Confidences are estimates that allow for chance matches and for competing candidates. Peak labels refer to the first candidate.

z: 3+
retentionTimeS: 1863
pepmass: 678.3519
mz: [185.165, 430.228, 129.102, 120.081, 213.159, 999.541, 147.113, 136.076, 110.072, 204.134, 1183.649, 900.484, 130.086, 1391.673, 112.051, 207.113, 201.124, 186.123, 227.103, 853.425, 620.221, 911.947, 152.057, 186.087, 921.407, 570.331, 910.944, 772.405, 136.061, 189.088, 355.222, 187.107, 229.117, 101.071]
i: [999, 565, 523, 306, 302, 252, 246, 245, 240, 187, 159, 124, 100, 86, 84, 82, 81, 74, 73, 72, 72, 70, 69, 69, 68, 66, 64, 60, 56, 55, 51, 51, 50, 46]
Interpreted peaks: 185.165 a2; 430.228 y4; 129.102 y1-H2O; 213.159 b2; 999.541 y9; 147.113 y1; 136.076 Y immonium; 204.134 y2; 1183.649 y11; 900.484 y8; 130.086 y1-NH3; 201.124 internal VE-CO; 186.123 y2-H2O; 227.103 internal PE; 921.407 b8; 910.944 y16(2+); 772.405 y7; 187.107 y2-NH3; 229.117 internal VE; 101.071 Q immonium
Proposed peptides: {"IVEEDTYAIVQDKVPEGK": "firm"}
Mods: none
Cleavages seen: 9 of 17
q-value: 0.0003
Protein: tRNA-cytidine(32) 2-sulfurtransferase (ttcA, Q9KS29)
Taxon: Vibrio cholerae
Neutral mass: 2032.034 Da

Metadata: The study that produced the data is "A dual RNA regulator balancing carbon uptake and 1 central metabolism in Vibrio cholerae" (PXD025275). Source species: Vibrio cholerae O1 biovar El Tor str. N16961. Cleaved with trypsin. Fragment spectra were generated by HCD and measured on Q Exactive Plus.